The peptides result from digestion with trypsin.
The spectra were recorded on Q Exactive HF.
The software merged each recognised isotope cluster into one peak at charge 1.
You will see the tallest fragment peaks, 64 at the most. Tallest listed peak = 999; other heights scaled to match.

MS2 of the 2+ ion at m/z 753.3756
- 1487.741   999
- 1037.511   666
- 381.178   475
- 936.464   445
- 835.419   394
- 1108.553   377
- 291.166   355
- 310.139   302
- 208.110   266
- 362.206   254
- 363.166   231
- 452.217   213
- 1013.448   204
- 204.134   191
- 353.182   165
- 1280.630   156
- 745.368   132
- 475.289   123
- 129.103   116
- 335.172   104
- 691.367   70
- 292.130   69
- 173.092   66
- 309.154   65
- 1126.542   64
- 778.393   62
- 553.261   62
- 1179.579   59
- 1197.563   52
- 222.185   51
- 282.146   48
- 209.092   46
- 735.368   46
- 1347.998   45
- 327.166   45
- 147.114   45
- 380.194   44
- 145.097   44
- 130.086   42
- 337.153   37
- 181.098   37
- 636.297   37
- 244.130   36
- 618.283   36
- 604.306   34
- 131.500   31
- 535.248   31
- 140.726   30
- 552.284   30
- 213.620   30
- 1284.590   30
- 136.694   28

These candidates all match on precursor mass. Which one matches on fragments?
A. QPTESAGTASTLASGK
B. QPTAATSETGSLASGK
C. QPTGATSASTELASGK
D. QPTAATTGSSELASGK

The answer is D, QPTAATTGSSELASGK. Matched b and y ions: 8 for A, 11 for B, 8 for C and 14 for D.

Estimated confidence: 99%
Peak annotations: 147.114 is y1, 204.134 is y2, 291.166 is y3, 362.206 is y4, 475.289 is y5, 691.367 is y7, 778.393 is y8, 835.419 is y9, 936.464 is y10, 1037.511 is y11, 1108.553 is y12, 1179.579 is y13, 1280.630 is y14, 327.166 is b3, 129.103 is y1-H2O, 130.086 is y1-NH3, 208.110 is b2-H2O, 209.092 is b2-NH3, 309.154 is b3-H2O, 310.139 is b3-NH3, 380.194 is b4-H2O, 381.178 is b4-NH3, 452.217 is b5-NH3, 552.284 is b6-H2O, 553.261 is b6-NH3, 1013.448 is b11-H2O, 1126.542 is b12-H2O, 1197.563 is b13-H2O, 1284.590 is b14-H2O, 145.097 is int TA-CO, 173.092 is int TA, 244.130 is int TAA